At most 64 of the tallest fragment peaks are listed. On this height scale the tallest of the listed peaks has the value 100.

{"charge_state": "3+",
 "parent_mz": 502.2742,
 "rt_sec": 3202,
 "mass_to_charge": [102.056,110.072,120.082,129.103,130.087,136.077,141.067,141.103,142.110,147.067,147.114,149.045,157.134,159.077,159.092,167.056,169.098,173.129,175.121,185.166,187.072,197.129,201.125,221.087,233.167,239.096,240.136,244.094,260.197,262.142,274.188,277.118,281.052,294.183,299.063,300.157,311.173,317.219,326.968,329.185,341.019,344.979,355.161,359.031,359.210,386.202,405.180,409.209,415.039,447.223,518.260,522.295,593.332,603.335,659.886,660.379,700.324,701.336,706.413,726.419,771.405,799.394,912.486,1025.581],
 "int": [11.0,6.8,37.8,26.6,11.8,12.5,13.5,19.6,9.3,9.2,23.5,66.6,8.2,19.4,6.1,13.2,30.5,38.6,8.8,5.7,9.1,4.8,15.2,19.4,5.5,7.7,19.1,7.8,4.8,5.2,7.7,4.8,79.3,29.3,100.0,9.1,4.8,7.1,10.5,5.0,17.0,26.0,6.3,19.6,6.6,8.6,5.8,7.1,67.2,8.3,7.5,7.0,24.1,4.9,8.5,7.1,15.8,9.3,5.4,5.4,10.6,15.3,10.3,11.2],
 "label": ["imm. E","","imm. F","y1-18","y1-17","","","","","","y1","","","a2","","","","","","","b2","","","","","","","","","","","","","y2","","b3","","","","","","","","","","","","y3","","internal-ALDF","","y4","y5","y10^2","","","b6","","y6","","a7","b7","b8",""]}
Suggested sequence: GEIERDVIALDFK
Confidence in the match: confident
Chemical formula: C67H109N17O22 | Monoisotopic mass: 1503.7933 Da | Bond coverage: 9 of 12 | Species: Saccharomyces cerevisiae | Measured neutral mass: 1503.801 Da | Order not shown by the fragments: G1-E2, E4-D6

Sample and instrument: In terms of species, the sample is from Saccharomyces cerevisiae. Sample conditions: material: mitochondria; genotype: fmp40 deletion; method: Orbitrap Exploris 480, DDA positive mode. Digestion: trypsin. The fragments were produced by HCD.